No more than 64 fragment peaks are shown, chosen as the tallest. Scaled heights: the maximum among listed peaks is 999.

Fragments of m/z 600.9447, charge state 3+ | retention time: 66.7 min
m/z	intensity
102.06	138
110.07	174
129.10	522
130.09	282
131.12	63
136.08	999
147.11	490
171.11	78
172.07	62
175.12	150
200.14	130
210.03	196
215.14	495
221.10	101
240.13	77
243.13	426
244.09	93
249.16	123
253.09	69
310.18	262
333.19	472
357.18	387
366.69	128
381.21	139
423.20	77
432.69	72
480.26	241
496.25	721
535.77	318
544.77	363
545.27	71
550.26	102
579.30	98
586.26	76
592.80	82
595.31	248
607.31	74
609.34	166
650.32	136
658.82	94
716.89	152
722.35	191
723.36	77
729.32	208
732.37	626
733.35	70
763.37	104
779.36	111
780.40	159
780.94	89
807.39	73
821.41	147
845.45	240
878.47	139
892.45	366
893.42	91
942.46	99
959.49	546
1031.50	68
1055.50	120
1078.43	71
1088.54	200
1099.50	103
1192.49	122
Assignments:
102.06,Imm-E
110.07,Imm-H
136.08,Imm-Y
175.12,y1
249.16,a2
333.19,y3
496.25,y4
609.34,y5
729.32,b6
763.37,y7-NH3
780.40,y7
1192.49,b10
Leading candidate: YLEHGEYEGNLYGTR, probability 99%
Mods: none | Molecular formula: C80H113N21O27 | Calculated mass: 1799.8115 Da | Error: +0.4 ppm | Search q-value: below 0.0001 | From protein: MAGUK p55 subfamily member 2 (Mpp2, Q9WV34) | Residues: 416-430 | Measured neutral mass: 1799.812 Da

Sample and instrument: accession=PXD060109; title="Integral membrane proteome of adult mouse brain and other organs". The sample under study is from Mus musculus. The sample: genotype: wild type; material: forebrain; extract: integral membrane fraction (carbonate-extracted); time: adult. Protein cleavage by trypsin.